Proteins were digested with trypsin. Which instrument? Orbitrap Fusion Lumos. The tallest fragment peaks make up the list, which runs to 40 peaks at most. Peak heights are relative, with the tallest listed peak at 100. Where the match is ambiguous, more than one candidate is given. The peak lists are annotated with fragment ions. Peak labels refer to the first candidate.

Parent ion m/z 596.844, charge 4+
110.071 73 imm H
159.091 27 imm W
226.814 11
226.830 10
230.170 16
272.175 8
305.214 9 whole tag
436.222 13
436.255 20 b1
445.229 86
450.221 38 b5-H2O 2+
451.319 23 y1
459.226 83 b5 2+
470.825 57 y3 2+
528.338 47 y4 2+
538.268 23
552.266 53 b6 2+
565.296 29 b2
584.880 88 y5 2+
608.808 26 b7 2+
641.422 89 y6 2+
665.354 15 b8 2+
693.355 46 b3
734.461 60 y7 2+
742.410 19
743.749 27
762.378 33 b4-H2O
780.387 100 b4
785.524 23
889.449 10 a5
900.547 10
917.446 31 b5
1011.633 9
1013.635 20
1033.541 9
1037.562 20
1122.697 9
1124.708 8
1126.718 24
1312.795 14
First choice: [+304.2071]-MEQSHWLLDGK[+304.2071]K[+304.2071]
Estimated probability: 99%
Intensity explained: 73%; Backbone bonds with an ion: 10 of 11; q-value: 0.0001